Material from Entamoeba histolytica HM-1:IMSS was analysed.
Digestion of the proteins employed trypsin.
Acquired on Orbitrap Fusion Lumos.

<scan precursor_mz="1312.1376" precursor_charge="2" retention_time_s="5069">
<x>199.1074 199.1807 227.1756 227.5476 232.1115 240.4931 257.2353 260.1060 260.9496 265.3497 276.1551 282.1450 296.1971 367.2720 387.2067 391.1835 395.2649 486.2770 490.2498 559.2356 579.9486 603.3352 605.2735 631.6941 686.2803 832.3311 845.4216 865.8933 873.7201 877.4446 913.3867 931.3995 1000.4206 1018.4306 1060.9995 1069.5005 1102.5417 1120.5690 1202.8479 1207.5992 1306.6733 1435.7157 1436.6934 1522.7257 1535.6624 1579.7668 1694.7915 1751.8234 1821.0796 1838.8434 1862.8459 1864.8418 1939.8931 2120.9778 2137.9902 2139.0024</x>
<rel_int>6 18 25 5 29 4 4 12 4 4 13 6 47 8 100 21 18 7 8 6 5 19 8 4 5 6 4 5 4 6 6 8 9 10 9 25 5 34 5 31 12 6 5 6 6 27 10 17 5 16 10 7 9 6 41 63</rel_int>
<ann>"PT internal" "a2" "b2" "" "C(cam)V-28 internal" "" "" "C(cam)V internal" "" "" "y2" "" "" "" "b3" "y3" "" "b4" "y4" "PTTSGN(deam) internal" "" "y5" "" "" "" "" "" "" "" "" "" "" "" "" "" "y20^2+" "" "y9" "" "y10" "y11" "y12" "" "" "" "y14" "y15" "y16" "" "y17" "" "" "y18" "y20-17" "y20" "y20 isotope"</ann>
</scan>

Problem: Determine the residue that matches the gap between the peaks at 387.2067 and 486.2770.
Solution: The separation is 99.0703, consistent with valine (V) at residue mass 99.0684.

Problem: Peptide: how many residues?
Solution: Number of residues: 24.

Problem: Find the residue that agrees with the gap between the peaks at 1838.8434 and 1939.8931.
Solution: The gap is 101.0497, which matches threonine (T), residue mass 101.0477.

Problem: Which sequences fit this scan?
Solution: {"LIC(cam)VPTTSGN(deam)GSEVSPFC(cam)ILVDEK": "99%"}

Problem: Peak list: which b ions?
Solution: b2, b3 and b4.

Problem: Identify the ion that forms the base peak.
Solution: Peak at m/z 387.2067, assigned b3: the first 3 residues (LIC), charge 1+.

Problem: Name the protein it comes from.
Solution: Alcohol dehydrogenase, putative (EHI_166490, C4M7F5), residues 155 to 178.

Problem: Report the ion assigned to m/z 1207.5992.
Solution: That's y10 at m/z 1207.5992, in other words the last 10 residues (SPFCILVDEK), charge 1+.